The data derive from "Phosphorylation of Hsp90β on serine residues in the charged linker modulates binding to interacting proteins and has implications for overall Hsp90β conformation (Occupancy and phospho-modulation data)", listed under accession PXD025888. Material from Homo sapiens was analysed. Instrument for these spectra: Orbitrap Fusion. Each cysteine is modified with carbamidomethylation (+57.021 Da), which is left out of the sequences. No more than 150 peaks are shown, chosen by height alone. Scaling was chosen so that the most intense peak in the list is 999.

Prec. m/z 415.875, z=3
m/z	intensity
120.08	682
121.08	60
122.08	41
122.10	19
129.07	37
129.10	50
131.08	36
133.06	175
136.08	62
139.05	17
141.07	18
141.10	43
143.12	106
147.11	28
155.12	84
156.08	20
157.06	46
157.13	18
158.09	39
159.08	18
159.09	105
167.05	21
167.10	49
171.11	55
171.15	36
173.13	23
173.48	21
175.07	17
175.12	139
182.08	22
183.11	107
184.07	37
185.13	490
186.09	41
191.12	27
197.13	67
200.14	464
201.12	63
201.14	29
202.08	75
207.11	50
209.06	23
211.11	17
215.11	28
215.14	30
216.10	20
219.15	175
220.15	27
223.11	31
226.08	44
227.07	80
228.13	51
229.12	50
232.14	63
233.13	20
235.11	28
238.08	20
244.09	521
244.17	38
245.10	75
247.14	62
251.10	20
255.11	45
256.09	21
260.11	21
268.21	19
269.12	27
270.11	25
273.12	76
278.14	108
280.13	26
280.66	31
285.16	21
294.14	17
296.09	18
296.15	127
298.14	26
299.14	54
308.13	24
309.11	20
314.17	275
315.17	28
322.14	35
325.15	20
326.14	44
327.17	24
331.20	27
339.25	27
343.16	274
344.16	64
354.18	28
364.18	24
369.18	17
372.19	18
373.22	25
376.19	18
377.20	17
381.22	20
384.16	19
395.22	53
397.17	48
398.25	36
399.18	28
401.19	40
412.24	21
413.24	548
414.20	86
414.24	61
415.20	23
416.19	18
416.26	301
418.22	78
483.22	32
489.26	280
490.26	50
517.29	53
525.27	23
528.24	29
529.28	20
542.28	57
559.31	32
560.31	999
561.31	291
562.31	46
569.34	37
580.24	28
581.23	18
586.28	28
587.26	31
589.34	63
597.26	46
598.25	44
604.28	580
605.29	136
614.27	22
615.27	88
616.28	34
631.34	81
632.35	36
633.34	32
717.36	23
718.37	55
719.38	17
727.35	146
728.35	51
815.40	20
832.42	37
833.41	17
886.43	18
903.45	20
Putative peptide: DQVANSAFVER(+10.01) 0.99
Theoretical neutral mass: 1244.6025 Da
Bonds covered: 9 of 10
Protein: Heat shock protein HSP 90-alpha (HSP90AA1, P07900)
Fragment matches: y1+ (185.13) | y2+ (314.17) | y3+ (413.24) | y4+ (560.31) | y4++ (280.66) | y5+ (631.34) | y6+ (718.37) | y7+ (832.42) | y8+ (903.45) | b2+ (244.09) | b3+ (343.16) | b4+ (414.20) | b5+ (528.24) | b6+ (615.27) | y8-NH3+ (886.43) | b2-H2O+ (226.08) | b2-NH3+ (227.07) | b3-H2O+ (325.15) | b3-NH3+ (326.14) | b4-NH3+ (397.17) | b6-H2O+ (597.26) | a2+ (216.10) | internal SA-CO (131.08) | internal SA-H2O (141.07) | internal VA-CO (143.12) | internal AN-CO (158.09) | internal SA (159.08) | internal VA (171.11) | internal NS-H2O (184.07) | internal AN (186.09) | internal QV-CO (200.14) | internal VE-CO (201.12) | internal NS (202.08) | internal VE-H2O (211.11) | internal FV-CO (219.15) | internal QV (228.13) | internal VE (229.12) | internal FV (247.14) | internal ANS-H2O (255.11) | internal ANS (273.12) | internal VAN (285.16) | internal VANS (372.19) | internal FVE (376.19) | imm F (120.08) | imm F isotope (121.08) | internal QV-CO isotope (201.14) | internal FV-CO isotope (220.15) | b2+ isotope (245.10) | y2+ isotope (315.17) | b3+ isotope (344.16) | y3+ isotope (414.24) | b4+ isotope (415.20) | y4+ isotope (561.31) | y4+ 2nd isotope (562.31) | b6+ isotope (616.28) | y5+ isotope (632.35) | y6+ isotope (719.38) | y7+ isotope (833.41)